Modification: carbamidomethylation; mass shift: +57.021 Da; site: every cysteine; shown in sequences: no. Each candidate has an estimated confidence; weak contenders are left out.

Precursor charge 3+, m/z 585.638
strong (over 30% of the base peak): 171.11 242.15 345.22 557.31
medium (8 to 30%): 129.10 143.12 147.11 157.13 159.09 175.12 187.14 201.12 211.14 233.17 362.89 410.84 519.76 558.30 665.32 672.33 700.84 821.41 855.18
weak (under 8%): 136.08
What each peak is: [(175.12, "y1 +R"), (345.22, "y3 +GL"), (557.31, "y5 +PD"), (672.33, "y6 +D"), (665.32, "y12++"), (700.84, "y13++ +A"), (821.41, "y16++ +GAL"), (171.11, "b2 +IG"), (242.15, "b3 +A"), (143.12, "a2")]
Best hit: IGALADVNNSKDPDGLR
Estimated probability: 99%
Modified residues: none
Explained intensity: 70%
Cleavages seen: 9 of 16
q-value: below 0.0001
Protein: Protein mago nashi homolog (mag-1, P49029)
Position in protein: 110-126
Organism: Caenorhabditis elegans
Observed mass: 1753.892 Da
Stretches of unproven order: D6-K11, P13-D14, G15-L16

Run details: The biological source of the sample is Caenorhabditis elegans. Experimental condition: material: whole animals, neuronal proteins labelled by TurboID; genotype: pan-neuronal pkc-1(A160E) gain of function; pan-neuronal TurboID; time: young adult; extract: streptavidin-enriched proteins, total peptides. The digestion used trypsin. Fragmentation was carried out by HCD, with Q Exactive HF as the instrument.